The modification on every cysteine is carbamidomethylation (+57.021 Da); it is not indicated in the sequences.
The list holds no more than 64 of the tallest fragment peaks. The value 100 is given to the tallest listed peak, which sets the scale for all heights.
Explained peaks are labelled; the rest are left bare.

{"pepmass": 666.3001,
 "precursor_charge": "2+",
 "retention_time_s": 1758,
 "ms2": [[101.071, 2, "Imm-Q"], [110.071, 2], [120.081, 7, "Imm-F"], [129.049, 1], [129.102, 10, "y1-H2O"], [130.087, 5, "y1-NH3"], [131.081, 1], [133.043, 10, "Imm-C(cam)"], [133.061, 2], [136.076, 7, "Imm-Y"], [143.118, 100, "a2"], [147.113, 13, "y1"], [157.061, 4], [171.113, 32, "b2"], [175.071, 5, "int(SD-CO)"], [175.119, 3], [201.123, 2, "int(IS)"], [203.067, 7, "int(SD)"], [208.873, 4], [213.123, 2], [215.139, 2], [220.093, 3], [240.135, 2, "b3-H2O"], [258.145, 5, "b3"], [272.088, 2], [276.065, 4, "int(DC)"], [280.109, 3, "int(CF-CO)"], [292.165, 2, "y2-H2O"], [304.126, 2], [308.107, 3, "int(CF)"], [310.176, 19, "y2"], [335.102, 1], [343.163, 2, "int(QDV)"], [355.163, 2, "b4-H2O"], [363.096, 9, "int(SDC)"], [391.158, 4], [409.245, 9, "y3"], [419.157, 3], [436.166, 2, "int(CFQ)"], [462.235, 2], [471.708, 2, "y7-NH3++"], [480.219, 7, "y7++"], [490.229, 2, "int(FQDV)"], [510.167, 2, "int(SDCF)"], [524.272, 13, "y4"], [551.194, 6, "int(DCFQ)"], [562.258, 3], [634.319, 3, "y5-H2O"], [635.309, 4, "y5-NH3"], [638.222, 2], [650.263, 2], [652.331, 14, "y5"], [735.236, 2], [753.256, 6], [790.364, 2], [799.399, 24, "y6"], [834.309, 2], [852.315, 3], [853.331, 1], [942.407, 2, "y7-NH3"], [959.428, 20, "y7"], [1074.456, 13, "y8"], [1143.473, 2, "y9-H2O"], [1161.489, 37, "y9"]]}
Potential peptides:
* GISDCFQDVYK | 0.99
Monoisotopic mass: 1330.5864 Da
Bonds covered: 9 of 10
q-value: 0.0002
Precursor neutral mass: 1330.586 Da

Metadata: Sample source (organism): Pocillopora acuta. Sample conditions: material: whole larvae (pool of 10); time: planula larva. Cleavage enzyme: trypsin. The instrument was Q Exactive HF, and the fragmentation method was HCD.